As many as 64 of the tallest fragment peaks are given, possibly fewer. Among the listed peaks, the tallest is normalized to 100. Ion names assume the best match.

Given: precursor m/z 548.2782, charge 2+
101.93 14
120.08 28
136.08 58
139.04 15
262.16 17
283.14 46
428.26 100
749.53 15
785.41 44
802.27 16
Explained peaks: imm(F) (120.08), imm(Y) (136.08), a2 (283.14), y4 (428.26), y7 (785.41)
Assignment: FYELDPGVR, 90%
PTMs: none | Formula: C51H74N12O15 | Calculated monoisotopic mass: 1094.5397 Da | Error: +2.0 ppm | Explained intensity: 79% | Bonds covered: 2 of 8 | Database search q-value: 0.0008 | Protein's organism: Eubacterium maltosivorans

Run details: This sample is of Eubacterium maltosivorans origin. Recorded for this sample: material: cells; medium: basal medium with 2.5 g/L peptone and 2.5 g/L yeast extract; time: late exponential phase. Protein digestion was performed with trypsin. Which instrument and fragmentation? Orbitrap Exploris 480 and HCD.